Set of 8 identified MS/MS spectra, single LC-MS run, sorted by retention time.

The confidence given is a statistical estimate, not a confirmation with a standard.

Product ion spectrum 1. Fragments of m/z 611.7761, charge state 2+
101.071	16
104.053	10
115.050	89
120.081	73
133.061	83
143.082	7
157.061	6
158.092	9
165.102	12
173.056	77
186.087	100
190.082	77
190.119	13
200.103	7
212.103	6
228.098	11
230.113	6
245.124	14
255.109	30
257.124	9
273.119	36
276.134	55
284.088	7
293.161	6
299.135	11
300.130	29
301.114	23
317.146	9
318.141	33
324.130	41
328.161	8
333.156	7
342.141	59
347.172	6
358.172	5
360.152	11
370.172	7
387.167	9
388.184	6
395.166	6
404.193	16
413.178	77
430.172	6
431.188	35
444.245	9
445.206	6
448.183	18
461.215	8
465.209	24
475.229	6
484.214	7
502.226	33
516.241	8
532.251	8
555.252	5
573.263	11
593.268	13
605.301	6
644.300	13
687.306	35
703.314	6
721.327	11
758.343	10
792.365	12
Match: [Carbamyl]-AASSAAQGAFQGN (firm, 99%)
PTMs: carbamylation on the N-terminus | From protein: Secretory carrier-associated membrane protein 2 (SCAMP2, O15127) | Observed mass: 1221.538 Da | Stretches of unproven order: none
Interpreted peaks: 101.071 imm Q | 115.050 b1 | 120.081 imm F | 133.061 y1 | 143.082 int(AA) | 158.092 a2 | 173.056 y2-17 | 186.087 b2 | 190.082 y2 | 200.103 int(AQ) | 212.103 int(SAA-18) | 230.113 int(SAA) | 245.124 a3 | 255.109 b3-18 | 257.124 int(AQG) | 273.119 b3 | 276.134 int(FQ) | 300.130 y3-18 | 301.114 y3-17 | 317.146 int(ASSA) | 318.141 y3 | 328.161 int(AAQG) | 333.156 int(FQG) | 342.141 b4-18 | 347.172 int(AFQ) | 358.172 int(SAAQ) | 360.152 b4 | 404.193 int(QGAF) | 413.178 b5-18 | 431.188 b5 | 448.183 y4-17 | 465.209 y4 | 484.214 b6-18 | 502.226 b6 | 593.268 y6 | 687.306 b8 | 721.327 y7 | 758.343 b9 | 792.365 y8

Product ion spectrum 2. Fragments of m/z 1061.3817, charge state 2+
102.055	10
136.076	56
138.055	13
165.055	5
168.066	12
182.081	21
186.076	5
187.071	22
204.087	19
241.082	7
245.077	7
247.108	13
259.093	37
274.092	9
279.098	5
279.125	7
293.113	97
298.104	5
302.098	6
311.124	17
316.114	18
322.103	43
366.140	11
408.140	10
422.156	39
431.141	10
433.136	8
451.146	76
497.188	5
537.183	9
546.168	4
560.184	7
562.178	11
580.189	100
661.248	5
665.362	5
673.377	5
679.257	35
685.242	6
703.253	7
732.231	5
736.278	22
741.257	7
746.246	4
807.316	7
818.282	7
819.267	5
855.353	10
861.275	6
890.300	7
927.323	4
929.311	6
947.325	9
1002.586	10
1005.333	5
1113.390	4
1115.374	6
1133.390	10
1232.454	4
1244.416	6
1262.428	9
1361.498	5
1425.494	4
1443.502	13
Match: [Carbamyl]-DYEEVGADSADGEDEGEEY (firm, 99%)
PTMs: carbamylation on the N-terminus | From protein: Tubulin alpha-1C chain (TUBA1C, Q9BQE3) | Observed mass: 2120.749 Da | Stretches of unproven order: D1-Y2, D8-S9, A10-D11, G12-E13, D14-E15, G16-E17
Interpreted peaks: 102.055 imm E | 136.076 imm Y | 182.081 y1 | 187.071 int(AD) | 241.082 int(EE-18) | 245.077 int(ED) | 259.093 int(EE) | 293.113 y2-18 | 298.104 int(EGE-18) | 302.098 int(DGE) | 311.124 y2 | 316.114 int(EGE) | 322.103 b2 | 422.156 y3-18 | 431.141 int(GEDE) | 433.136 b3-18 | 451.146 b3 | 497.188 y4 | 562.178 b4-18 | 580.189 b4 | 661.248 b5-18 | 679.257 b5 | 736.278 b6 | 741.257 y6 | 807.316 b7 | 927.323 y8 | 1113.390 y10 | 1425.494 y14-18 | 1443.502 y14

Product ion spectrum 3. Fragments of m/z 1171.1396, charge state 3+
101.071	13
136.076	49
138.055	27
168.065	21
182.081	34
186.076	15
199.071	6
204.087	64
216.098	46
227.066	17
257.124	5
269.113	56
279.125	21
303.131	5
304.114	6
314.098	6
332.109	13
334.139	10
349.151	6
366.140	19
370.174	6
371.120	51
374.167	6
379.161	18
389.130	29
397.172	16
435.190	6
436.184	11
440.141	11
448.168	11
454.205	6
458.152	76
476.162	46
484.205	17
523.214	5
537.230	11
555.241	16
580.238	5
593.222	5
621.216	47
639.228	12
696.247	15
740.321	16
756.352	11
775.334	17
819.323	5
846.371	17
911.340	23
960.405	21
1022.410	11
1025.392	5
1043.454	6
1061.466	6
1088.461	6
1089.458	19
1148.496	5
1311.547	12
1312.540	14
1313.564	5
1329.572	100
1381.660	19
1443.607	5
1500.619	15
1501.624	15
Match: [Acetyl]-SDSGSYGQSGGEQQSYSTYGNPGSQGYGQASQSY (firm, 99%)
PTMs: acetylation on the N-terminus | From protein: TATA-binding protein-associated factor 2N (TAF15, Q92804) | Observed mass: 3510.397 Da | Stretches of unproven order: S1-S3, Q8-S9, G10-G20, P22-S24, G26-Y27, G28-Q29
Interpreted peaks: 101.071 imm Q | 136.076 imm Y | 182.081 y1 | 216.098 int(QS) | 227.066 b2-18 | 257.124 int(QQ) | 269.113 y2 | 303.131 int(SQS) | 304.114 a3 | 314.098 b3-18 | 332.109 b3 | 349.151 int(YGQ) | 370.174 int(PGSQ) | 371.120 b4-18 | 374.167 int(ASQS) | 379.161 y3-18 | 389.130 b4 | 397.172 y3 | 436.184 int(SYGQ) | 448.168 a5 | 458.152 b5-18 | 476.162 b5 | 484.205 y4 | 537.230 y5-18 | 555.241 y5 | 621.216 b6-18 | 639.228 b6 | 696.247 b7 | 740.321 y7 | 911.340 b9 | 960.405 y9 | 1088.461 y10 | 1312.540 y13-17 | 1329.572 y13 | 1443.607 y14

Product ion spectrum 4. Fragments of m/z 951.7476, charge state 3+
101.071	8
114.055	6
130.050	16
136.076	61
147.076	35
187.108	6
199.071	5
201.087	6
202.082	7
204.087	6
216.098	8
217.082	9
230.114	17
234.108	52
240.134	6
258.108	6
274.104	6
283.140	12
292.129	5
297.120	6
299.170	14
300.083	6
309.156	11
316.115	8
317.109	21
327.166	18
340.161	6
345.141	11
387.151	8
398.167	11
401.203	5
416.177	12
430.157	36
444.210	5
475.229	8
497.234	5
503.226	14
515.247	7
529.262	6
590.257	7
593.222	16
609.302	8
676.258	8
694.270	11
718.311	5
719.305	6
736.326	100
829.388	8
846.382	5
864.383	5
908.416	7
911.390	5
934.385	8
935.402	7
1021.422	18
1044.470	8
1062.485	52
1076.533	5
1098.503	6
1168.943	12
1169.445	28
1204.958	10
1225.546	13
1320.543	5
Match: [Acetyl]-ASNDYTQQATQSYGAYPTQPGQGYSQ (good, 90%)
PTMs: acetylation on the N-terminus | From protein: RNA-binding protein FUS (FUS, P35637) | Observed mass: 2852.221 Da | Stretches of unproven order: N3-D4, Q7-A9, T10-A15, P17-T18, P20-Y24
Interpreted peaks: 101.071 imm Q | 114.055 b1 | 130.050 y1-17 | 136.076 imm Y | 147.076 y1 | 201.087 b2 | 202.082 int(SN) | 216.098 y2-18 | 217.082 y2-17 | 230.114 int(TQ) | 234.108 y2 | 283.140 int(QPG) | 292.129 int(YGA) | 297.120 b3-18 | 309.156 int(PTQ-18) | 317.109 int(SND) | 327.166 int(PTQ) | 340.161 int(PGQG) | 430.157 b4 | 503.226 int(PGQGY) | 590.257 int(PGQGYS) | 593.222 b5 | 609.302 int(PTQPGQ) | 676.258 b6-18 | 694.270 b6 | 718.311 y7-18 | 719.305 y7-17 | 736.326 y7 | 846.382 y8-18 | 864.383 y8 | 1021.422 b9 | 1044.470 y10-18 | 1062.485 y10 | 1225.546 y11 | 1320.543 b12-17

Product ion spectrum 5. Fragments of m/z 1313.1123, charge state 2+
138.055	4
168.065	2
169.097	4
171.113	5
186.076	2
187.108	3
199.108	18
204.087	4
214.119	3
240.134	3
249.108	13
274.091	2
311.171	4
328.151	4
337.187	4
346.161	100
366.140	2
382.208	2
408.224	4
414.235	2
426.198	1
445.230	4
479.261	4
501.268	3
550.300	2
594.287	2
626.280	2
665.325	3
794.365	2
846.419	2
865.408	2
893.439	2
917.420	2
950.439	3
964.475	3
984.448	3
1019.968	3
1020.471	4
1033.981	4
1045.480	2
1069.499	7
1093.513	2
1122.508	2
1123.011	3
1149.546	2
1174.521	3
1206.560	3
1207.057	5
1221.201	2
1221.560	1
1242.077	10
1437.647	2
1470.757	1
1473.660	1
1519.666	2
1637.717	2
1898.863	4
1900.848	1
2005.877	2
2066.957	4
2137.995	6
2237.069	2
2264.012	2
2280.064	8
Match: [Carbamyl]-VAPAPAAADAEVEQTDAESKDAVPTE (good, 90%)
PTMs: carbamylation on the N-terminus | From protein: A-kinase anchor protein 8 (AKAP8, O43823) | Observed mass: 2624.210 Da | Stretches of unproven order: A7-V12, E13-E18, S19-A22, T25-E26
Interpreted peaks: 169.097 int(AP) | 171.113 int(AV) | 199.108 int(PT) | 214.119 b2 | 240.134 int(APA) | 249.108 y2 | 311.171 b3 | 328.151 y3-18 | 337.187 int(APAP) | 346.161 y3 | 382.208 b4 | 408.224 int(PAPAA) | 414.235 int(KDAV) | 426.198 int(PAAAD) | 445.230 y4 | 479.261 b5 | 550.300 b6 | 846.419 y8 | 1122.508 y22(2+) | 1123.011 y22(2+) 13C | 1206.560 y24(2+) | 1207.057 y24(2+) 13C | 1242.077 y25(2+) | 1519.666 y14 | 2280.064 b23

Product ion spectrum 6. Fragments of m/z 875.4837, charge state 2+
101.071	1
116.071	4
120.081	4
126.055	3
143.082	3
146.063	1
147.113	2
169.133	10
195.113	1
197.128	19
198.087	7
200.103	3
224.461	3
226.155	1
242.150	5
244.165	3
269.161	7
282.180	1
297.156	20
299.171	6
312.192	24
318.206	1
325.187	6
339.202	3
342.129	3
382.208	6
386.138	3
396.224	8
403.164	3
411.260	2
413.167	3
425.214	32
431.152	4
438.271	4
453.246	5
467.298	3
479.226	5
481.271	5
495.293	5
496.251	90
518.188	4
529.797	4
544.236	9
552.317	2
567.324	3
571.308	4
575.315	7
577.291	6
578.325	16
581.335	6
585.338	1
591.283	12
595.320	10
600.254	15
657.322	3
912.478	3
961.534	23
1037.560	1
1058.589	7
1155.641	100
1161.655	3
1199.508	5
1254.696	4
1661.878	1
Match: [Carbamyl]-GPVQAVPPPPPVPTEPK (firm, 99%)
PTMs: carbamylation on the N-terminus | From protein: Splicing factor 3A subunit 1 (SF3A1, Q15459) | Observed mass: 1748.953 Da | Stretches of unproven order: G1-P2, P9-V12, P13-E15
Interpreted peaks: 101.071 imm Q | 147.113 y1 | 169.133 int(PV-28) | 195.113 int(PP) | 197.128 int(PV) | 198.087 b2 | 200.103 int(QA) | 226.155 y2-18 | 244.165 y2 | 269.161 a3 | 297.156 b3 | 299.171 int(VQA) | 325.187 int(PVQ) | 396.224 int(PVQA) | 425.214 b4 | 479.226 b5-17 | 481.271 y9(2+) | 495.293 int(PVQAV) | 496.251 b5 | 529.797 y10(2+) | 567.324 a6 | 571.308 y5 | 578.325 y11(2+) | 585.338 int(PPPPPV) | 595.320 b6 | 961.534 y9 | 1058.589 y10 | 1155.641 y11

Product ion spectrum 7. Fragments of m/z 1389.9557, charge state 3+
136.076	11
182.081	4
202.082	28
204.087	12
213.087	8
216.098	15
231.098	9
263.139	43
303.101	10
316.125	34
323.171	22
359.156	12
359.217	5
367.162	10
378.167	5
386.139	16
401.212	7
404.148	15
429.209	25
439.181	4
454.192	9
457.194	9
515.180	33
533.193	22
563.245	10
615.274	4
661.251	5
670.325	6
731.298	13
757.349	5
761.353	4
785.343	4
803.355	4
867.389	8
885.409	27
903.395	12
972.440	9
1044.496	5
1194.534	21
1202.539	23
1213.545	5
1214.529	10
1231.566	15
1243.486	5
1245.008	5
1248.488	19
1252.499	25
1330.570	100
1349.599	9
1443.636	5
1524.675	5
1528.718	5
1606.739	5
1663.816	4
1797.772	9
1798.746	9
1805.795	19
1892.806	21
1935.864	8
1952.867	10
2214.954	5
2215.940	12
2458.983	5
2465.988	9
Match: NSNIPGSSANTSTPTVSSYSPPQPSYSQPPYNQGGYSQGY via the M+1 peak (good, 90%)
PTMs: none | From protein: Heterogeneous nuclear ribonucleoprotein U-like protein 1 (HNRNPUL1, Q9BUJ2) | Observed mass: 4166.845 Da (M+1 peak) | Stretches of unproven order: N1-S2, P5-S8, A9-T13, P14-V16, S17-S20, P21-Q23, P24-Q28, P29-Q33, G34-Y36, Q38-G39
Interpreted peaks: 136.076 imm Y | 182.081 y1 | 202.082 b2 | 316.125 b3 | 323.171 int(PPQ) | 367.162 y3 | 401.212 a4 | 429.209 b4 | 454.192 y4 | 563.245 int(PSYSQ) | 731.298 y7 | 757.349 b8 | 1213.545 b13-18 | 1214.529 b13-17 | 1231.566 b13 | 1330.570 y12 | 1528.718 b16 | 1892.806 y17 | 1935.864 b20-17 | 1952.867 b20 | 2214.954 y20 | 2215.940 y20 13C

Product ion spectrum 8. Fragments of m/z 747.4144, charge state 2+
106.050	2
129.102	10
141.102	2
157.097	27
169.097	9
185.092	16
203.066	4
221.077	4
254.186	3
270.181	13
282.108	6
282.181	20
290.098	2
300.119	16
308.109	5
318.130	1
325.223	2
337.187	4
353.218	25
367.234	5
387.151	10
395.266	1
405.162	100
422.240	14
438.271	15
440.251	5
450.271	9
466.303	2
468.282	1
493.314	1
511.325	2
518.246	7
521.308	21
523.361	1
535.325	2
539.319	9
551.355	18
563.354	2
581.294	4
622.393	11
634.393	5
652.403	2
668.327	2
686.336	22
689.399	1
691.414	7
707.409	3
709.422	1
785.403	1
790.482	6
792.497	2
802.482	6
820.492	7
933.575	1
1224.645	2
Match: [Carbamyl]-LLPALASVPALPSDS (firm, 99%)
PTMs: carbamylation on the N-terminus | From protein: Aminoacylase-1 (ACY1, Q03154) | Observed mass: 1492.814 Da | Stretches of unproven order: P9-A10
Interpreted peaks: 106.050 y1 | 129.102 a1 | 141.102 int(PA-28) | 157.097 b1 | 169.097 int(PA) | 185.092 int(PS) | 203.066 y2-18 | 221.077 y2 | 270.181 b2 | 282.108 int(PSD-18) | 282.181 int(LPA) | 290.098 y3-18 | 300.119 int(PSD) | 308.109 y3 | 353.218 int(PALA) | 367.234 b3 | 387.151 y4-18 | 395.266 int(LPAL) | 405.162 y4 | 438.271 b4 | 440.251 int(PALAS) | 518.246 y5 | 523.361 a5 | 539.319 int(PALASV) | 551.355 b5 | 581.294 int(PALPSD) | 622.393 b6 | 668.327 y7-18 | 686.336 y7 | 691.414 b7-18 | 709.422 b7 | 785.403 y8 | 790.482 b8-18 | 1224.645 y13

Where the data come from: This one is from Homo sapiens. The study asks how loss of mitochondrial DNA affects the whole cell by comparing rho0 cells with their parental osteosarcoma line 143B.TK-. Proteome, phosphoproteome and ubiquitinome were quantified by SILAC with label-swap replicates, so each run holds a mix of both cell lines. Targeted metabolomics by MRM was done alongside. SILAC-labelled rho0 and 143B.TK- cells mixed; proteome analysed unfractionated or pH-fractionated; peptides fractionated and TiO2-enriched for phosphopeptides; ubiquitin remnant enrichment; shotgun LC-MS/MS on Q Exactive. Recorded for this sample: material: cells; strain: 143B.TK- and its rho0 derivative (mixed); method: SILAC labelling, Q Exactive; silac mix: rho0 cells versus parental 143B.TK- cells. Method used for fragmentation: HCD.